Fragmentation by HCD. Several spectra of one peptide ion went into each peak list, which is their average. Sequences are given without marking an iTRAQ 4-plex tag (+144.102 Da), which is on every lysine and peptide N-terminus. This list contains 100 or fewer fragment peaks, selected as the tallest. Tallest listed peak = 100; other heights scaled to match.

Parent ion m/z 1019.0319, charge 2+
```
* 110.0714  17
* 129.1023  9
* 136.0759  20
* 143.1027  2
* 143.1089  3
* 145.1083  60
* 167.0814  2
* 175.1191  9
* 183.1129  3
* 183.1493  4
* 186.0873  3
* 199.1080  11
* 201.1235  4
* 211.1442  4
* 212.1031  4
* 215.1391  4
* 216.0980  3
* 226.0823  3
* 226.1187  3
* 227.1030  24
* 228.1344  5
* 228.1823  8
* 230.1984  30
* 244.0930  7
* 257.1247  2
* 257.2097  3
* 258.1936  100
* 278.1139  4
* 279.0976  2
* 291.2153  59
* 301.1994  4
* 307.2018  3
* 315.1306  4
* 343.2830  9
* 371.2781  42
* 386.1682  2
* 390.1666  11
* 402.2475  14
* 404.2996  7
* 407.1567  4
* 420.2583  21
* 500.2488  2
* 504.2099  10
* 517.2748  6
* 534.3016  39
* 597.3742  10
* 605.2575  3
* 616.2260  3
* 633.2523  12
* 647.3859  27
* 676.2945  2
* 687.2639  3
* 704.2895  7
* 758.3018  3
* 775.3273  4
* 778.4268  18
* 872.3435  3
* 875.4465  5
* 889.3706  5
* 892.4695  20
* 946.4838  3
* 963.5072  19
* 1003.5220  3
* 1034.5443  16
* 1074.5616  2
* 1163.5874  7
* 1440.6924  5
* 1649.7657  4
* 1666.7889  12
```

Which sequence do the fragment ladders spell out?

Converting the precursor at m/z 1019.0319 (2+) to neutral mass gives 2036.049 Da.

From a start of water plus a proton (19.018), the y ions read from the C-terminal end:
y1 291.2153: +272.1975 = K(+144.10)
y2 420.2583: +129.0430 = E
y3 534.3016: +114.0433 = N
y4 647.3859: +113.0843 = L/I
y5 778.4268: +131.0409 = M
y6 892.4695: +114.0427 = N
y7 963.5072: +71.0377 = A
y8 1034.5443: +71.0371 = A
y9 1163.5874: +129.0431 = E
y11 1440.6924: +277.1050 = a gap, perhaps N + Y
y13 1666.7889: +226.0965 = a gap, perhaps E + P
Step from the last y ion to MH+: 370.27 = possibly L/I + L/I, after taking off the terminal +144.10

b series, read from the N-terminus, beginning at a proton (1.007):
b1 258.1936: +257.1863 = L/I with the terminal +144.10
b2 371.2781: +113.0845 = L/I
b4 597.3742: +226.0961 = a gap, perhaps E + P
b(n) 1003.5220: +406.1478 = a gap, not read here
b(n) 1074.5616: +71.0396 = A

These steps get as far as LL{226.0961}{277.1050}EAANMLNEK, leaving the gaps open. Read L as L or I.

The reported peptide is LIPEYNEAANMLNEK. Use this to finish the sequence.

226.0961 = PE (calculated 226.095)
277.1050 = YN (calculated 277.106)
Total: 2036.049 Da calculated, 2036.049 Da from the precursor.

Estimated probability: 0.99
Fragment ions: 291.22: y1+; 420.26: y2+; 534.30: y3+; 647.39: y4+; 778.43: y5+; 892.47: y6+; 963.51: y7+; 1034.54: y8+; 1163.59: y9+; 1440.69: y11+; 1666.79: y13+; 258.19: b1+; 371.28: b2+; 597.37: b4+; 1003.52: b7+; 1074.56: b8+; 402.25: y2-H2O+; 517.27: y3-NH3+; 875.45: y6-NH3+; 946.48: y7-NH3+; 1649.77: y13-NH3+; 230.20: a1+; 343.28: a2+; 183.15: int(IP-CO); 186.09: int(AN); 199.11: int(PE-CO); 211.14: int(IP); 216.10: int(NE-CO); 226.08: int(NE-H2O); 227.10: int(PE); 228.13: int(LN); 244.09: int(NE); 257.12: int(AAN); 278.11: int(YN); 315.13: int(NEA); 386.17: int(NEAA); 390.17: int(PEY); 407.16: int(EYN); 504.21: int(PEYN); 633.25: int(PEYNE); 704.29: int(PEYNEA); 136.08: Imm-Y; 145.11: whole tag